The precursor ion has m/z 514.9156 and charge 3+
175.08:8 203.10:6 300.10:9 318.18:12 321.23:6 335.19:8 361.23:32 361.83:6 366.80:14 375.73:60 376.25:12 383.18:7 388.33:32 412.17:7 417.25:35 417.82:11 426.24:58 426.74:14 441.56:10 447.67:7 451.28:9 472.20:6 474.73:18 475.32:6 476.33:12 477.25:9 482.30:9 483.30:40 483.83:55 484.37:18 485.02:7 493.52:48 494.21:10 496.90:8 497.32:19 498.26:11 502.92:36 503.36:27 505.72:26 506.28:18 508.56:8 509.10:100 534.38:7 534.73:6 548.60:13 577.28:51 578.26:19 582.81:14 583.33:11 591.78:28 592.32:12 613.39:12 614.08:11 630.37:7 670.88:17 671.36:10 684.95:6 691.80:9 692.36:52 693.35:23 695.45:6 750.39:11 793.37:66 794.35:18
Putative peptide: DSDK(tmtpro)TDTDWR [0.99]
Theoretical neutral mass: 1541.7283 Da
Precursor mass error: -2.1 ppm
Matched intensity: 56%
From protein: Eukaryotic translation initiation factor 4B (EIF4B, P23588)
Species: Homo sapiens
Residues whose order the peaks leave open: D1-S2
Matched peaks: y2 (361.23) | y3 (476.33) | y4 (577.28) | y5 (692.36) | y6 (793.37) | y7++ (613.39) | y8++ (670.88) | y8+++ (447.67) | b2 (203.10) | b3 (318.18) | b4 (750.39) | b4++ (375.73) | b5++ (426.24) | b6++ (483.83) | b7++ (534.38) | b8++ (591.78) | b9++ (684.95) | b3-H2O (300.10) | b5-H2O++ (417.25) | y1 or a2 (175.08) | prec-H2O+++ (509.10) | y4 isotope (578.26) | y5 isotope (693.35) | y6 isotope (794.35)

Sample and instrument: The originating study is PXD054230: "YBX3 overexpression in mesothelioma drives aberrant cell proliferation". The biological material was derived from Homo sapiens. Sample conditions: material: cultured cells; extract: OOPS interface (RNA-bound proteins); mixed conditions: mesothelioma patient-derived cell lines 7T, 8T, 13T and healthy primary control cells. Protein cleavage by trypsin. MS instrument: Orbitrap Fusion Lumos | fragmentation: CID. Fragment m/z values are accurate only to about 0.5.